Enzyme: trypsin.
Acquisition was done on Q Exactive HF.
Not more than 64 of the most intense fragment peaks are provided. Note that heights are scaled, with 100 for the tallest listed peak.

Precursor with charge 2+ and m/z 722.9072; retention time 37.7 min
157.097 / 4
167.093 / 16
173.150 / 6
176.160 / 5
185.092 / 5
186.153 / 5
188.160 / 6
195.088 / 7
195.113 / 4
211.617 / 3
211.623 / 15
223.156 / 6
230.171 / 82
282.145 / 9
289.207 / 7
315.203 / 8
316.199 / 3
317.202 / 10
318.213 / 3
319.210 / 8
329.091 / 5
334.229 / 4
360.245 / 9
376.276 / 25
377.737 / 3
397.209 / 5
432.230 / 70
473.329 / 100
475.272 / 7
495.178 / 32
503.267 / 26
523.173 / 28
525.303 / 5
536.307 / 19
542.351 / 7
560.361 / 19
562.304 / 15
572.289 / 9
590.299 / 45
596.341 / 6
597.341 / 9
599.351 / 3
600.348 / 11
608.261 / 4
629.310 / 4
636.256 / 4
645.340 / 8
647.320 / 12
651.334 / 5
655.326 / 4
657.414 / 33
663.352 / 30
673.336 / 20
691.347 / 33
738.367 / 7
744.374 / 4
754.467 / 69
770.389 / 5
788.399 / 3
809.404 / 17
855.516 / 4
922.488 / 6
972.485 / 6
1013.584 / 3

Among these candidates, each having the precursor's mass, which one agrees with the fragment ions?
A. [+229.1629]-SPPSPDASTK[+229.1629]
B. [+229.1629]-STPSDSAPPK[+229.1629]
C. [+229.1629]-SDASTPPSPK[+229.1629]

[+229.1629]-SDASTPPSPK[+229.1629], candidate C. Per candidate, the matched b and y ions number 2 for A, 4 for B and 15 for C.

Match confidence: 99%
Marked peaks: 376.276 (y1), 473.329 (y2), 560.361 (y3), 657.414 (y4), 754.467 (y5), 377.737 (y5++), 855.516 (y6), 1013.584 (y8), 317.202 (b1), 432.230 (b2), 503.267 (b3), 590.299 (b4), 691.347 (b5), 788.399 (b6), 972.485 (b8), 542.351 (y3-H2O), 572.289 (b4-H2O), 673.336 (b5-H2O), 770.389 (b6-H2O), 289.207 (a1), 475.272 (a3), 562.304 (a4), 663.352 (a5), 157.097 (int(PS-CO)), 185.092 (int(PS)), 195.113 (int(PP)), 282.145 (int(PPS)), 230.171 (whole tag)